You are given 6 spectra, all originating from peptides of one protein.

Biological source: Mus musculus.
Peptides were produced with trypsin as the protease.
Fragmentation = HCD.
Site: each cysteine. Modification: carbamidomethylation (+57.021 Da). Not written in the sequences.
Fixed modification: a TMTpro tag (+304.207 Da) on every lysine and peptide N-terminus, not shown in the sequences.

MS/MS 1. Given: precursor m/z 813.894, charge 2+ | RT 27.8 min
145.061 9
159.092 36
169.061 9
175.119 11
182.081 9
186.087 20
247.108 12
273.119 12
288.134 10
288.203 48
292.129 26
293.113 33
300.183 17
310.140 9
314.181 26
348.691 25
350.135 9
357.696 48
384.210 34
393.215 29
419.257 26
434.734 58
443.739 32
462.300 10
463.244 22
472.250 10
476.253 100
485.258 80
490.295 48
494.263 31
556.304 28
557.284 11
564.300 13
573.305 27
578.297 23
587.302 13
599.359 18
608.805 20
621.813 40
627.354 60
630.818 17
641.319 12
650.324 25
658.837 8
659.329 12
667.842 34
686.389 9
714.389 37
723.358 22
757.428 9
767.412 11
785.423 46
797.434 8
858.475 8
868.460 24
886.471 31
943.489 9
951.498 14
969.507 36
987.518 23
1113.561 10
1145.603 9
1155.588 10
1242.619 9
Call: NAHSATTWSGQY
Posterior probability: 99%
Next best: n/a
Peak identities: SG internal 145.061 | imm. W 159.092 | y1 182.081 | GQ internal 186.087 | SGQ internal 273.119 | TW internal 288.134 | y2-H2O 292.129 | y2-NH3 293.113 | y2 310.140 | y3-NH3 350.135 | b1 419.257 | b6-H2O++ 434.734 | b6++ 443.739 | a2 462.300 | b7-H2O++ 485.258 | b2 490.295 | b7++ 494.263 | b8-H2O++ 578.297 | b8++ 587.302 | a3 599.359 | b9-H2O++ 621.813 | b3 627.354 | b9++ 630.818 | b10-H2O++ 650.324 | b10++ 659.329 | a4 686.389 | b4 714.389 | b11++ 723.358 | a5 757.428 | b5-H2O 767.412 | b5 785.423 | a6 858.475 | b6-H2O 868.460 | b6 886.471 | b7-H2O 969.507 | b7 987.518 | b8-H2O 1155.588 | b9-H2O 1242.619

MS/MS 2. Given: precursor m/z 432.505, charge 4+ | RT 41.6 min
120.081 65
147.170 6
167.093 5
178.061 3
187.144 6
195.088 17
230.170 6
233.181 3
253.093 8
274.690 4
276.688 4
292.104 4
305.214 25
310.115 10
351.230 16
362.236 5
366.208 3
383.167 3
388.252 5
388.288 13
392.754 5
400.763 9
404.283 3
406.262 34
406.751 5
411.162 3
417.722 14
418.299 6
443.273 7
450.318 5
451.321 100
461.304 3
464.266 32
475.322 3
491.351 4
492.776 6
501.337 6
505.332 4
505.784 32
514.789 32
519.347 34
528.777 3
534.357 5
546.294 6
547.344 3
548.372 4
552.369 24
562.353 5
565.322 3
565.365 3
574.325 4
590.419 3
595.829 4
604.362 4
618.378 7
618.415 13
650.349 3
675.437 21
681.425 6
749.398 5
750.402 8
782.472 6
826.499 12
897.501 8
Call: TLVGHDTFTK
Posterior probability: 99%
Next best: n/a
Peak identities: imm. F 120.081 | GH-CO internal 167.093 | GH internal 195.088 | HD internal 253.093 | y2++ 276.688 | tag ion 305.214 | GHD internal 310.115 | b1 406.262 | b5++ 406.751 | GHDT internal 411.162 | y1 451.321 | b6++ 464.266 | a2 491.351 | b2-H2O 501.337 | b7-H2O++ 505.784 | b7++ 514.789 | b2 519.347 | y2-H2O 534.357 | y7-H2O++ 546.294 | y2 552.369 | a3 590.419 | y8-H2O++ 595.829 | b3 618.415 | b4 675.437 | y3-H2O 681.425 | y4-H2O 782.472 | y5-H2O 897.501

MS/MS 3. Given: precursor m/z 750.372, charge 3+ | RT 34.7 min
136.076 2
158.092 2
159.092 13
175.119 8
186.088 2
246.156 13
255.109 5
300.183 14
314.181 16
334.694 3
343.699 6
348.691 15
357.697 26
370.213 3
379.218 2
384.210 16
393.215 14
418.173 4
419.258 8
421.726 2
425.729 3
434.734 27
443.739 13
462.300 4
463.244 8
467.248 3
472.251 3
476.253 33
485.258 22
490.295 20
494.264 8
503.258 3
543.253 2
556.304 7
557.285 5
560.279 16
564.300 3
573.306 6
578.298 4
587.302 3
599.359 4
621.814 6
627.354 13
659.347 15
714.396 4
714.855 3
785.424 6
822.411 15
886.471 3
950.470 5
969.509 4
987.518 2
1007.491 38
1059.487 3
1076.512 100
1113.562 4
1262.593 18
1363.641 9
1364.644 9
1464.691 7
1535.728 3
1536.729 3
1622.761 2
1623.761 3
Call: NAHSATTWS[Dehydrated]GQYVGGAEAR
Posterior probability: 90%
Next best: n/a
Peak identities: imm. Y 136.076 | y1-NH3 158.092 | imm. W 159.092 | y1 175.119 | GQ internal 186.088 | y2 246.156 | S[Dehydrated]GQ internal 255.109 | b3++ 314.181 | b4-H2O++ 348.691 | b4++ 357.697 | b5-H2O++ 384.210 | b5++ 393.215 | S[Dehydrated]GQY internal 418.173 | b1 419.258 | b6-H2O++ 434.734 | b6++ 443.739 | a2 462.300 | b7-H2O++ 485.258 | b2 490.295 | b7++ 494.264 | y5 503.258 | y6-NH3 543.253 | y6 560.279 | b8-H2O++ 578.298 | b8++ 587.302 | a3 599.359 | b9++ 621.814 | b3 627.354 | y7 659.347 | b5 785.424 | y8 822.411 | b6 886.471 | y9 950.470 | b7-H2O 969.509 | b7 987.518 | y10 1007.491 | y11-NH3 1059.487 | y11 1076.512 | y12 1262.593 | y13 1363.641 | y13 isotope 1364.644 | y14 1464.691 | y15 1535.728 | y15 isotope 1536.729 | y16 1622.761 | y16 isotope 1623.761

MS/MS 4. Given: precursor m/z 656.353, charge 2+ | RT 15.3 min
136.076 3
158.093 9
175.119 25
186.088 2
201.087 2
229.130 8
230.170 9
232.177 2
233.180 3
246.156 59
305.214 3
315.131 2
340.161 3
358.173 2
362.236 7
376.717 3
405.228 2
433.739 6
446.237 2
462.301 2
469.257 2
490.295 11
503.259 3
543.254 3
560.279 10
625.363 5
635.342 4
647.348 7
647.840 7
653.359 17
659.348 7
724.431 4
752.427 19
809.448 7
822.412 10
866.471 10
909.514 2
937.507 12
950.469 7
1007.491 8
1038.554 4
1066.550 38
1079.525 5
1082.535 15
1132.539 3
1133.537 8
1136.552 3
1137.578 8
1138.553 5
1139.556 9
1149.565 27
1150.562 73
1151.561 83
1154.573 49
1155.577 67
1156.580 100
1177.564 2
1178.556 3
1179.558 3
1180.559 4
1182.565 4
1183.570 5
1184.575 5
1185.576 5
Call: GQYVGGAEAR
Posterior probability: 99%
Next best: n/a
Peak identities: imm. Y 136.076 | y1-NH3 158.093 | y1 175.119 | GGA internal 186.088 | y2-NH3 229.130 | y2 246.156 | tag ion 305.214 | GGAE internal 315.131 | y3-NH3 358.173 | b1 362.236 | y4 446.237 | a2 462.301 | b2 490.295 | y5 503.259 | y6-NH3 543.254 | y6 560.279 | a3 625.363 | b3-H2O 635.342 | precursor-H2O++ 647.348 | precursor-NH3++ 647.840 | b3 653.359 | y7 659.348 | a4 724.431 | b4 752.427 | b5 809.448 | y8 822.412 | b6 866.471 | a7 909.514 | b7 937.507 | y9 950.469 | a8 1038.554 | b8 1066.550 | b9 1137.578

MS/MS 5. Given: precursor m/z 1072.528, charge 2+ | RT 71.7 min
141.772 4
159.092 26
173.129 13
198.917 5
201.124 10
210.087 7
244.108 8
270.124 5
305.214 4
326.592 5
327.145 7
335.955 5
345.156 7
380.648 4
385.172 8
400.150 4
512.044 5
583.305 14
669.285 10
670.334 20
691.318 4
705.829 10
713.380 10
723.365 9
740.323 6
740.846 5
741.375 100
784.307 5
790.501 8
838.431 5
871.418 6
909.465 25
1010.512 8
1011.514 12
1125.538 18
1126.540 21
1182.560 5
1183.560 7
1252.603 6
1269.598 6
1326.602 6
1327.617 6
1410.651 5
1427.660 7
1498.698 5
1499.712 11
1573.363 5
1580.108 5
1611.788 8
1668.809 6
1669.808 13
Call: YDSAPATDGSGTALGWTVA
Posterior probability: 99%
Next best: n/a
Peak identities: imm. W 159.092 | TV-CO internal 173.129 | TV internal 201.124 | GW internal 244.108 | tag ion 305.214 | GWT-H2O internal 327.145 | GWT internal 345.156 | PATD internal 385.172 | b2 583.305 | b3 670.334 | a4 713.380 | b4-H2O 723.365 | b4 741.375 | b5 838.431 | b6 909.465 | b7 1010.512 | b8 1125.538 | b8 isotope 1126.540 | b9 1182.560 | b9 isotope 1183.560 | b10 1269.598 | b11 1326.602 | b11 isotope 1327.617 | b12 1427.660 | b13 1498.698 | b14 1611.788 | b15 1668.809

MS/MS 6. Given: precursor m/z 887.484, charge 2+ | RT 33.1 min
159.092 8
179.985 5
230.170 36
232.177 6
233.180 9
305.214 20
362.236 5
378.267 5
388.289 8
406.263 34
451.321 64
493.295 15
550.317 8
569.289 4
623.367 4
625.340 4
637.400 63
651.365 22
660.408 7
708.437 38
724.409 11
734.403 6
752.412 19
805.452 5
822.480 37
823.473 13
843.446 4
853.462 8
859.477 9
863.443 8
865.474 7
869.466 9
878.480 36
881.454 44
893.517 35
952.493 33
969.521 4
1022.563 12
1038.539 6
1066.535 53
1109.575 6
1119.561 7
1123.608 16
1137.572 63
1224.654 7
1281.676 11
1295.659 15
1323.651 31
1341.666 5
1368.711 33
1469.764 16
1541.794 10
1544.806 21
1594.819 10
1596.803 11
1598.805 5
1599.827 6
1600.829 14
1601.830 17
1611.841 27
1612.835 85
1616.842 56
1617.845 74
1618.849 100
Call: TSGTTEANAWK
Posterior probability: 99%
Next best: n/a
Peak identities: imm. W 159.092 | tag ion 305.214 | a1 378.267 | b1 406.263 | y1 451.321 | b2 493.295 | b3 550.317 | a4 623.367 | y2 637.400 | b4 651.365 | y3 708.437 | b5-H2O 734.403 | b5 752.412 | y4-NH3 805.452 | y4 822.480 | a6 853.462 | b6-H2O 863.443 | precursor-H2O++ 878.480 | b6 881.454 | y5 893.517 | b7 952.493 | y6 1022.563 | a8 1038.539 | b8 1066.535 | a9 1109.575 | b9-H2O 1119.561 | y7 1123.608 | b9 1137.572 | y8 1224.654 | y9 1281.676 | a10 1295.659 | b10 1323.651 | y10 1368.711

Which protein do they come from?
Streptavidin (P22629, Streptomyces avidinii).

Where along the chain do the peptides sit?
YDSAPATDGSGTALGWTVA (84-102), NAHSATTWSGQY (109-120), NAHSATTWSGQYVGGAEAR (109-127), GQYVGGAEAR (118-127), TSGTTEANAWK (135-145), TLVGHDTFTK (147-156).

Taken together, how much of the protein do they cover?
Of the 183 residues in the protein, the peptides cover 59, or 32%.